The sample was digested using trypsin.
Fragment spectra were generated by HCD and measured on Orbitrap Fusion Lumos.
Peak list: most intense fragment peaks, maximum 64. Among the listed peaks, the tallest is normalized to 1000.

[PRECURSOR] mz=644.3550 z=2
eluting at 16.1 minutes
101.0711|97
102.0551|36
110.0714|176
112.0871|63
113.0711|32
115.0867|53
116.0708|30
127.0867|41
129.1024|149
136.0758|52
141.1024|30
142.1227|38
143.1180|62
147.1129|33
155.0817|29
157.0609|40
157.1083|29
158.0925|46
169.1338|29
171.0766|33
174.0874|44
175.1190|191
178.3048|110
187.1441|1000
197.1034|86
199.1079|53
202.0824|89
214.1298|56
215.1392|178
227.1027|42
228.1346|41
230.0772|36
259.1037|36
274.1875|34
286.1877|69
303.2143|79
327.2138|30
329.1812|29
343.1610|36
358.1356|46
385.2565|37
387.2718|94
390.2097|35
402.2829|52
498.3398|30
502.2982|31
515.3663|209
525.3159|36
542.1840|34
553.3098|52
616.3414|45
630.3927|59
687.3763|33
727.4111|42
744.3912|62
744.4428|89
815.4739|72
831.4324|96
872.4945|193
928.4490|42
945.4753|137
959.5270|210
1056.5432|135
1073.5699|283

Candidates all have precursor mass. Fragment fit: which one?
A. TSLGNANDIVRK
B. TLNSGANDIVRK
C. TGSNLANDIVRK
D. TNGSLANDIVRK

Option B: TLNSGANDIVRK. Counting the matched b and y ions gives 7 for A, 12 for B, 7 for C and 7 for D.

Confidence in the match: 99%
Annotation: imm(R-NH3) at 112.0871, y1-H2O at 129.1024, y1 at 147.1129, int NS-CO at 174.0874, a2 at 187.1441, int NS at 202.0824, b2 at 215.1392, int LN at 228.1346, int ND at 230.0772, int NSG at 259.1037, y2-NH3 at 286.1877, y2 at 303.2143, b3 at 329.1812, int NDI at 343.1610, int GAND at 358.1356, y3-NH3 at 385.2565, y3 at 402.2829, y4-NH3 at 498.3398, y4 at 515.3663, y5 at 630.3927, y6-NH3 at 727.4111, y6 at 744.4428, y7 at 815.4739, y8 at 872.4945, y9 at 959.5270, y10-NH3 at 1056.5432, y10 at 1073.5699